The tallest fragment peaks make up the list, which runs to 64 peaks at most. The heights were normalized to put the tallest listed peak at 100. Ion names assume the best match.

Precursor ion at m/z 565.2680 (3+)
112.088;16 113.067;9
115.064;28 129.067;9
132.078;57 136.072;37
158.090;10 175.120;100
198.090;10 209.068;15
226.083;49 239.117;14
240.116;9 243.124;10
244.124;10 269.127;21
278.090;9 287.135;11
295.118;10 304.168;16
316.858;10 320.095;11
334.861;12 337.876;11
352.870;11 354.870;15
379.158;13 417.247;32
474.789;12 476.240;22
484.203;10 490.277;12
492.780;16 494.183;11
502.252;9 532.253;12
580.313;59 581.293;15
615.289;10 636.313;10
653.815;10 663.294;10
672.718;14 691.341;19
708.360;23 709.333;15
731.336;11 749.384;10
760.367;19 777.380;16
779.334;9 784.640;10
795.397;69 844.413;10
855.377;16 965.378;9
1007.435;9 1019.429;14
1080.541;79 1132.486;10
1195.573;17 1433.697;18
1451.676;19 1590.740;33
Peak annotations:
* 175.120 = y1
* 1080.541 = y8
* 795.397 = y6
* 580.313 = y4
* 226.083 = b2-NH3
* 417.247 = y3
* 708.360 = y5
* 1451.676 = y11
* 691.341 = y5-NH3
* 1433.697 = y11-H2O
* 1195.573 = y9
* 112.088 = imm R-NH3
* 777.380 = y6-H2O
* 532.253 = y8-NH3++
* 287.135 = y2-NH3
* 158.090 = y1-NH3
* 653.815 = y10-NH3++
Leading candidate: NQQQDERSQYIER [high]
Modifications: none; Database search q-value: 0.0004; Source protein: Small ribosomal subunit protein uS5 (rpsE, Q8NSX5); Position in protein: 35-47; Measured neutral mass: 1692.782 Da

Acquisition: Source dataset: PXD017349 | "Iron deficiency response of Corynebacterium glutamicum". The sample derives from Corynebacterium glutamicum ATCC 13032. Recorded for this sample: strain: ATCC 13032; genotype: wild type; material: cells; medium: glucose minimal medium; time: late exponential phase; treatment: regular iron; dose: 36 µM iron. Enzymatic digestion was performed using trypsin. Tandem mass spectra were obtained on TripleTOF 6600.